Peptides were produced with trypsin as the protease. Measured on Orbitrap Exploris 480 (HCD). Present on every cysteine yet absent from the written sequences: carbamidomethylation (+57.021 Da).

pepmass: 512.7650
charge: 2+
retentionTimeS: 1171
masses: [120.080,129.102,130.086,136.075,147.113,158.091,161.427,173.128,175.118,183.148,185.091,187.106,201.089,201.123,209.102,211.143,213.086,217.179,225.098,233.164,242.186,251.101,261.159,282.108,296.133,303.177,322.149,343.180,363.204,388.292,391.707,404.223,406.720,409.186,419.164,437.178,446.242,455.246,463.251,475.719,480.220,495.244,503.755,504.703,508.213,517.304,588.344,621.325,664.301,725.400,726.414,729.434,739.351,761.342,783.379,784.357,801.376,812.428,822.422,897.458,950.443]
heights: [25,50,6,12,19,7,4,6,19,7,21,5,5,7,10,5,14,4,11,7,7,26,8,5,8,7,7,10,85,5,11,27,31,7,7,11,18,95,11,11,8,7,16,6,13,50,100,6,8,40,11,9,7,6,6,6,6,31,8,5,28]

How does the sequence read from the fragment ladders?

Neutral mass 1023.515 Da (precursor m/z 512.7650, 2+).

From a start of water plus a proton (19.018), the y ions read from the C-terminal end:
y1 175.118: +156.100 = R
y(n) 303.177: +128.059 = perhaps Q, or A + G (order unknown)
y(n) 404.223: +101.046 = T
y(n) 517.304: +113.081 = L/I
y(n) 588.344: +71.040 = A
y(n) 725.400: +137.056 = H
y(n) 812.428: +87.028 = S
From the end of the y ladder to the whole peptide (MH+): 212.09 = perhaps D + P (order unknown)

b series, N-terminal end first, starting from the mass of a proton (1.007):
b2 213.086: +212.079 = perhaps D + P (order unknown)
b4 437.178: +224.092 = perhaps H + S (order unknown)
b5 508.213: +71.035 = A

Sequence with mass gaps: [gap 212.079]SHALT[gap 128.059]R. L stands for leucine or isoleucine, which have the same mass.

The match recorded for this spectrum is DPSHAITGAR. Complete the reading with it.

Gap 212.079 -> DP (212.080)
Gap 128.059 -> GA (128.059)
Calculated mass 1023.510 Da; observed 1023.515 Da.

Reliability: probable
Assigned peaks:
- y1-NH3, 158.091
- y1, 175.118
- a2, 185.091
- int. HA, 209.102
- b2, 213.086
- int. SH, 225.098
- b3-H2O, 282.108
- int. SHA, 296.133
- y3, 303.177
- int. PSH, 322.149
- y7++, 363.204
- y4, 404.223
- y8++, 406.720
- b4-H2O, 419.164
- b4, 437.178
- y9-H2O++, 446.242
- y9++, 455.246
- a5, 480.220
- parent-H2O++, 503.755
- b5, 508.213
- y5, 517.304
- y6, 588.344
- y7, 725.400
- y8, 812.428